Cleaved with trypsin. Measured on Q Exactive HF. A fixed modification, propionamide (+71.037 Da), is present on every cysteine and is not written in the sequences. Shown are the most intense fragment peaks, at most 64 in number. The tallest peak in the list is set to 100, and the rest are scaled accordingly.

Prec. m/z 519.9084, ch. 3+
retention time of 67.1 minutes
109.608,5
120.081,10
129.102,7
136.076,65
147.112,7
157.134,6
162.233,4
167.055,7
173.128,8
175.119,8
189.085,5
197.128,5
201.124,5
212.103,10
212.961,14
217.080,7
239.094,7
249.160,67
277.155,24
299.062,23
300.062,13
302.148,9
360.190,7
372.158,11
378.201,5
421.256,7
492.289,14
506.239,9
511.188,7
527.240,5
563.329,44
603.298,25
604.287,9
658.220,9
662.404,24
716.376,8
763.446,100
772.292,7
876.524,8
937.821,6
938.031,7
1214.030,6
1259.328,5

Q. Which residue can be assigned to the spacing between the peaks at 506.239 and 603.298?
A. The interval measures 97.059 and matches proline (P), residue mass 97.053.

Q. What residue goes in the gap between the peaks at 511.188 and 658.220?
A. Difference 147.032, in line with methionine (M) with oxidation (residue mass 147.035).

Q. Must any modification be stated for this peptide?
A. Yes, modified as follows: oxidation on M4 and oxidation on M5.

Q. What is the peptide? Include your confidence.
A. DTFM(ox)M(ox)IALPNMNK
How sure: very strong, 99%

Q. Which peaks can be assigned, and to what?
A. 120.081: immonium F, 129.102: y1-18, 147.112: y1, 189.085: a2, 217.080: b2, 302.148: y5^2+, 506.239: y4, 511.188: b4, 603.298: y5, 658.220: b5, 716.376: y6
Probable co-eluting peptide: YLTVAAVFR, 2+, precursor 520.30. Ions: 175.119: y1, 277.155: b2, 378.201: b3, 421.256: y3, 492.289: y4, 563.329: y5, 763.446: y7, 876.524: y8